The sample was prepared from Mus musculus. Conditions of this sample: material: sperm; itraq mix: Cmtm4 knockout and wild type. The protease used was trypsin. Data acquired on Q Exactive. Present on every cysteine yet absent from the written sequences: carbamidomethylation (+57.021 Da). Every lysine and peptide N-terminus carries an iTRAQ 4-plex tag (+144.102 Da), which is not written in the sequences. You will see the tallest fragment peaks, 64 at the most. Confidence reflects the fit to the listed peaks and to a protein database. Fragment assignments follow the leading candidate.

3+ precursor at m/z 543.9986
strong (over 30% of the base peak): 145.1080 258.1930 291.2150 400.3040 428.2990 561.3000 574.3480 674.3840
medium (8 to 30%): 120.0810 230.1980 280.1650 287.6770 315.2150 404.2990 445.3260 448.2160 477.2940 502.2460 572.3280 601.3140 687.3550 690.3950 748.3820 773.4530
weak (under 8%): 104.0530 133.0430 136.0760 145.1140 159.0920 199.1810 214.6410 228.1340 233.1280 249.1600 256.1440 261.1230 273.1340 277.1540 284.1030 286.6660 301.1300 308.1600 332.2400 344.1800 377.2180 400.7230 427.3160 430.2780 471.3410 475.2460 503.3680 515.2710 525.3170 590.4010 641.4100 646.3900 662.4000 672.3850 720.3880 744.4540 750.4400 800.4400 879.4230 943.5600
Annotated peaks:
y1 +K: 291.2150
y2 +W: 477.2940
y3 +P: 574.3480
y3²⁺: 287.6770
y5 +GL: 744.4540
b3 +TSD: 448.2160
b4 +L: 561.3000
b5 +I: 674.3840
b6 +V: 773.4530
b8 +LG: 943.5600
a5: 646.3900
imm W: 159.0920
whole tag: 145.1080
Plausible peptides:
1. TSDLIVLGLPWK (confident, 99%)
Mods: only the fixed ones
Precursor mass error: -0.3 ppm
Explained intensity: 33%
Bond coverage: 9 of 11
Stretches of unproven order: T1-D3